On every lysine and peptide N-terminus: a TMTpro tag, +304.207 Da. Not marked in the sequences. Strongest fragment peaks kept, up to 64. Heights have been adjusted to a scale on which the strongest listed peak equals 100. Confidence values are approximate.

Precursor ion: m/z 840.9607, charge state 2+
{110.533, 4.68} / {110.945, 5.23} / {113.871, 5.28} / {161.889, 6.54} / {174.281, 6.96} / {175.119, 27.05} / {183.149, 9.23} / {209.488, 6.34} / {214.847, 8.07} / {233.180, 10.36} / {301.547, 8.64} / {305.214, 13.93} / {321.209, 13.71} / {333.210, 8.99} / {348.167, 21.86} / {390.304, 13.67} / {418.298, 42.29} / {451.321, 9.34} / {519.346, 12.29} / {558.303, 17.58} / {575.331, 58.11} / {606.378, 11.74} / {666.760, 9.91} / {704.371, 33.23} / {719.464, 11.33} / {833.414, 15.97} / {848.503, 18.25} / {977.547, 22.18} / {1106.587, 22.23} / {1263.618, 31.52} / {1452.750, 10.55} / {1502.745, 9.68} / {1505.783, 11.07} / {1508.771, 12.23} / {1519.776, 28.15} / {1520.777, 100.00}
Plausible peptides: {"LTSIEEEPLW(kyn)R": "90%"}
Formula: C69[13C]7H122N16[15N]2O24
Error: +0.8 ppm
Taxon: Mus musculus
Order not shown by the fragments: P8-W10
Ion assignments: y4 at 575.331; b1 at 418.298; y5 at 704.371; y10 at 1263.618; y1 at 175.119; b7 at 1106.587; b6 at 977.547; y2-NH3 at 348.167; b5 at 848.503; y4-NH3 at 558.303; y6 at 833.414; tag ion at 305.214; a1 at 390.304; b2 at 519.346; b3 at 606.378; b4 at 719.464

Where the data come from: Origin (species): Mus musculus. Conditions of this sample: strain: C57BL/6J; genotype: wild type; mixed in run: ages 6, 15, 24 and 30 months. The proteins were cleaved with trypsin. Tandem mass spectra were obtained on Orbitrap Fusion Lumos.